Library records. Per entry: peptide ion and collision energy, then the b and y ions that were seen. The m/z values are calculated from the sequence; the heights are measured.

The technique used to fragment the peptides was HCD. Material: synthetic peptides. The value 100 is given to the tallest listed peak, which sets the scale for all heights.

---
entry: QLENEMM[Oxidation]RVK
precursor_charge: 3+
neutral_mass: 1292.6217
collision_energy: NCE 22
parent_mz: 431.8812
peak_list:
  - [147.113, 7.0, "y1"]
  - [242.150, 3.1, "b2"]
  - [340.683, 10.5, "y5²⁺"]
  - [402.282, 2.3, "y3"]
  - [405.204, 29.1, "y6²⁺"]
  - [462.225, 70.7, "y7²⁺"]
  - [526.747, 100.0, "y8²⁺"]
  - [574.265, 2.2, "b9²⁺"]
  - [583.289, 17.7, "y9²⁺"]
  - [680.358, 1.9, "y5"]

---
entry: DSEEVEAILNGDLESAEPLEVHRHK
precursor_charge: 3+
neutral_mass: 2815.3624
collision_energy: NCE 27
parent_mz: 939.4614
peak_list:
  - [147.113, 5.6, "y1"]
  - [203.066, 6.1, "b2"]
  - [332.109, 9.8, "b3"]
  - [461.151, 40.2, "b4"]
  - [508.293, 9.3, "y8²⁺"]
  - [560.220, 19.4, "b5"]
  - [577.332, 6.4, "y4"]
  - [651.849, 6.3, "y11²⁺"]
  - [689.262, 10.0, "b6"]
  - [760.300, 20.3, "b7"]
  - [772.913, 15.8, "y13²⁺"]
  - [858.937, 15.7, "y15²⁺"]
  - [873.384, 8.8, "b8"]
  - [915.958, 62.7, "y16²⁺"]
  - [972.500, 100.0, "y17²⁺"]
  - [1015.580, 12.0, "y8"]
  - [1029.042, 52.3, "y18²⁺"]
  - [1064.561, 49.4, "y19²⁺"]
  - [1129.082, 89.0, "y20²⁺"]
  - [1178.616, 33.4, "y21²⁺"]
  - [1189.056, 10.4, "b22²⁺"]

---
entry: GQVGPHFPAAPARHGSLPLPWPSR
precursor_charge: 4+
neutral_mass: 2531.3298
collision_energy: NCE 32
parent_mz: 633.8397
peak_list:
  - [175.119, 4.6, "y1"]
  - [180.106, 0.9, "y3²⁺"]
  - [186.087, 13.0, "b2"]
  - [262.151, 0.8, "y2"]
  - [321.672, 30.9, "y5²⁺"]
  - [342.177, 7.4, "b4"]
  - [359.204, 38.3, "y3"]
  - [378.214, 0.8, "y6²⁺"]
  - [410.709, 0.3, "b8²⁺"]
  - [426.740, 1.5, "y7²⁺"]
  - [446.227, 0.8, "b9²⁺"]
  - [481.746, 1.6, "b10²⁺"]
  - [483.282, 0.3, "y8²⁺"]
  - [494.257, 0.7, "b15³⁺"]
  - [523.267, 5.7, "b16³⁺"]
  - [545.283, 13.0, "y4"]
  - [560.962, 6.5, "b17³⁺"]
  - [576.289, 3.0, "b6"]
  - [593.313, 2.1, "b18³⁺"]
  - [631.008, 1.1, "b19³⁺"]
  - [642.336, 100.0, "y5"]
  - [643.841, 0.9, "b13²⁺"]
  - [663.359, 0.4, "b20³⁺"]
  - [698.710, 0.7, "y19³⁺"]
  - [712.371, 1.7, "b14²⁺"]
  - [723.357, 8.1, "b7"]
  - [725.385, 0.9, "b21³⁺"]
  - [731.061, 0.9, "y20³⁺"]
  - [737.407, 0.5, "y13²⁺"]
  - [740.881, 1.4, "b15²⁺"]
  - [750.068, 1.8, "y21³⁺"]
  - [755.420, 4.2, "y6"]
  - [783.091, 3.7, "y22³⁺"]
  - [784.397, 16.3, "b16²⁺"]
  - [785.934, 8.8, "y14²⁺"]
  - [820.410, 0.6, "b8"]
  - [821.452, 1.4, "y15²⁺"]
  - [840.940, 51.7, "b17²⁺"]
  - [852.473, 8.2, "y7"]
  - [856.971, 0.9, "y16²⁺"]
  - [889.466, 3.1, "b18²⁺"]
  - [891.447, 2.4, "b9"]
  - [905.497, 8.3, "y17²⁺"]
  - [946.008, 11.8, "b19²⁺"]
  - [962.484, 4.6, "b10"]
  - [979.031, 2.3, "y18²⁺"]
  - [1047.561, 0.5, "y19²⁺"]

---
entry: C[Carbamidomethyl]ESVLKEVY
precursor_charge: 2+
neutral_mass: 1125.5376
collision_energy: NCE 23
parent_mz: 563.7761
peak_list:
  - [182.081, 100.0, "y1"]
  - [281.150, 10.2, "y2"]
  - [290.081, 23.4, "b2"]
  - [377.113, 6.6, "b3"]
  - [423.705, 14.2, "b7²⁺"]
  - [473.239, 33.4, "b8²⁺"]
  - [476.181, 5.2, "b4"]
  - [538.287, 7.6, "y4"]
  - [589.265, 7.8, "b5"]
  - [651.371, 12.4, "y5"]
  - [717.360, 4.1, "b6"]
  - [750.440, 6.7, "y6"]
  - [837.472, 26.4, "y7"]
  - [846.403, 25.5, "b7"]
  - [945.471, 63.4, "b8"]

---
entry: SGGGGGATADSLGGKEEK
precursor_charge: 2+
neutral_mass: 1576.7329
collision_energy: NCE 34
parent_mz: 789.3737
peak_list:
  - [145.061, 13.1, "b2"]
  - [276.155, 17.5, "y2"]
  - [590.314, 22.2, "y5"]
  - [647.336, 60.4, "y6"]
  - [660.326, 18.2, "y14²⁺"]
  - [688.836, 24.9, "y15²⁺"]
  - [717.347, 24.7, "y16²⁺"]
  - [745.858, 21.1, "y17²⁺"]
  - [847.452, 52.6, "y8"]
  - [962.479, 60.6, "y9"]
  - [1033.516, 76.1, "y10"]
  - [1134.564, 100.0, "y11"]
  - [1205.601, 20.9, "y12"]
  - [1262.622, 20.6, "y13"]
  - [1319.644, 18.2, "y14"]

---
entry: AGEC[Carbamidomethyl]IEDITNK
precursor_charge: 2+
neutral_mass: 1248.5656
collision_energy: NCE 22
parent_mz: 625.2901
peak_list:
  - [129.066, 11.9, "b2"]
  - [147.113, 7.3, "y1"]
  - [258.108, 26.1, "b3"]
  - [261.156, 19.0, "y2"]
  - [362.203, 47.6, "y3"]
  - [416.724, 1.0, "y7²⁺"]
  - [418.139, 30.9, "b4"]
  - [475.287, 15.9, "y4"]
  - [496.740, 37.4, "y8²⁺"]
  - [531.223, 29.3, "b5"]
  - [561.261, 38.9, "y9²⁺"]
  - [589.772, 24.1, "y10²⁺"]
  - [590.314, 34.3, "y5"]
  - [660.266, 15.0, "b6"]
  - [719.357, 100.0, "y6"]
  - [775.293, 12.7, "b7"]
  - [832.441, 52.5, "y7"]
  - [888.377, 19.3, "b8"]
  - [989.424, 6.8, "b9"]
  - [992.472, 52.3, "y8"]
  - [1103.467, 4.3, "b10"]
  - [1121.514, 3.8, "y9"]
  - [1178.536, 2.7, "y10"]

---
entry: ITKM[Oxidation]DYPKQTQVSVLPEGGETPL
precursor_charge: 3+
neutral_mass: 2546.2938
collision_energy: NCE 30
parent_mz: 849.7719
peak_list:
  - [132.102, 0.3, "y1"]
  - [215.139, 0.9, "b2"]
  - [229.155, 100.0, "y2"]
  - [330.202, 7.7, "y3"]
  - [343.234, 1.0, "b3"]
  - [490.269, 0.6, "b4"]
  - [561.287, 0.2, "b9²⁺"]
  - [573.288, 0.4, "y6"]
  - [605.296, 2.4, "b5"]
  - [611.810, 0.2, "b10²⁺"]
  - [675.840, 1.2, "b11²⁺"]
  - [702.330, 0.7, "y7"]
  - [725.374, 1.9, "b12²⁺"]
  - [768.360, 5.8, "b6"]
  - [768.890, 2.4, "b13²⁺"]
  - [799.383, 3.8, "y8"]
  - [818.424, 3.9, "b14²⁺"]
  - [874.966, 4.6, "b15²⁺"]
  - [912.467, 1.3, "y9"]
  - [923.493, 0.3, "b16²⁺"]
  - [988.014, 0.6, "b17²⁺"]
  - [993.507, 0.7, "b8"]
  - [1016.525, 0.4, "b18²⁺"]
  - [1045.035, 0.7, "b19²⁺"]
  - [1109.557, 1.0, "b20²⁺"]
  - [1121.566, 0.7, "b9"]
  - [1160.080, 1.2, "b21²⁺"]
  - [1222.614, 0.4, "b10"]
  - [1350.672, 0.6, "b11"]
  - [1449.741, 0.6, "b12"]
  - [1536.773, 0.3, "b13"]
  - [1635.841, 1.0, "b14"]
  - [1748.925, 2.6, "b15"]

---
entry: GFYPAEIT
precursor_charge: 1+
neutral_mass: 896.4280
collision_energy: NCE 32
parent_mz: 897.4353
peak_list:
  - [120.066, 11.0, "y1"]
  - [205.097, 12.5, "b2"]
  - [233.150, 6.7, "y2"]
  - [362.192, 6.1, "y3"]
  - [368.160, 23.3, "b3"]
  - [465.213, 11.9, "b4"]
  - [530.282, 100.0, "y5"]
  - [536.250, 6.5, "b5"]
  - [665.293, 24.3, "b6"]
  - [693.345, 16.9, "y6"]
  - [778.377, 7.1, "b7"]

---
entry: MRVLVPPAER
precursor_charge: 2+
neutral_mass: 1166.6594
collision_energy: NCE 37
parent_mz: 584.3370
peak_list:
  - [175.119, 73.6, "y1"]
  - [285.156, 5.2, "y5²⁺"]
  - [288.149, 27.2, "b2"]
  - [300.189, 2.1, "b5²⁺"]
  - [304.162, 2.9, "y2"]
  - [348.715, 15.8, "b6²⁺"]
  - [375.199, 1.5, "y3"]
  - [387.217, 6.0, "b3"]
  - [397.241, 2.8, "b7²⁺"]
  - [432.760, 0.9, "b8²⁺"]
  - [472.251, 6.3, "y4"]
  - [497.281, 0.5, "b9²⁺"]
  - [500.301, 18.6, "b4"]
  - [518.817, 7.2, "y9²⁺"]
  - [569.304, 100.0, "y5"]
  - [599.370, 75.9, "b5"]
  - [668.373, 25.1, "y6"]
  - [696.423, 3.1, "b6"]
  - [781.457, 30.5, "y7"]
  - [864.512, 10.4, "b8"]
  - [880.525, 42.7, "y8"]
  - [993.555, 18.0, "b9"]